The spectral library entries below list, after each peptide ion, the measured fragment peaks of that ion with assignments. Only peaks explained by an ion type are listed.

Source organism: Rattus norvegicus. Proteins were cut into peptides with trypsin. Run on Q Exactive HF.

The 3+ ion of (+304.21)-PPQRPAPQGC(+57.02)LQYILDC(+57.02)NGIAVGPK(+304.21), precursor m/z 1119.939
605.394 <100%> y3;
1797.939 <95%> b13;
1634.876 <89%> b12;
1911.024 <65%> b14;
2139.135 <54%> b16;
775.500 <52%> y5;
2470.229 <49%> b19;
548.373 <40%> y2;
704.463 <38%> y4;
2024.108 <28%> b15;
2654.351 <24%> b21;
2583.315 <23%> b20;
2413.207 <22%> b18;
1769.944 <21%> a13;
1506.818 <19%> b11;
3357.792 <19%> parent;
2555.319 <16%> a20;
1606.882 <16%> a12;
1393.734 <15%> b10;
1883.029 <14%> a14;
451.320 <14%> y1;
945.605 <12%> y7;
951.569 <11%> b6;
783.480 <11%> b4;
305.214 <10%> intact tag;
2753.419 <9%> b22;
1334.707 <9%> y10;
2299.167 <8%> b17;
2637.331 <8%> b21-NH3;
1447.790 <8%> y11;
1219.681 <8%> y9;
2566.292 <7%> b20-NH3;
2271.169 <7%> a17;
2453.210 <6%> b19-NH3;
1176.681 <6%> b8;
888.583 <6%> y6;
1780.914 <5%> b13-NH3;
1059.647 <5%> y8;
1478.822 <5%> a11;
1365.739 <5%> a10;
923.575 <5%> a6;
1996.113 <4%> a15;
2122.108 <3%> b16-NH3;
934.547 <3%> b6-NH3;
2736.396 <3%> b22-NH3;
2396.186 <3%> b18-NH3;
2810.440 <3%> b23;
766.453 <3%> b4-NH3;
1894.001 <3%> b14-NH3
Estimated confidence: 99%

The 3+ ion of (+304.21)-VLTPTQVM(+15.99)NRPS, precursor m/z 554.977
618.415 <100%> b3;
517.367 <84%> b2;
404.283 <74%> b1;
305.215 <36%> intact tag;
655.353 <36%> y6-CH4SO;
719.350 <31%> y6;
600.404 <30%> b3-H2O;
620.283 <28%> y5;
783.411 <28%> y7-CH4SO;
847.411 <25%> y7;
884.459 <20%> y8-CH4SO;
981.512 <19%> y9-CH4SO;
376.288 <17%> a1;
473.247 <16%> y4;
171.113 <14%> int TP-CO;
1045.509 <12%> y9;
948.451 <12%> y8;
181.097 <12%> int TP-H2O;
203.103 <11%> y2;
199.108 <11%> int TP;
830.382 <9%> y7-NH3;
798.504 <8%> b5-H2O;
590.420 <7%> a3;
309.156 <7%> int PTQ-H2O;
816.515 <6%> b5;
327.166 <6%> int PTQ
Estimated confidence: 99%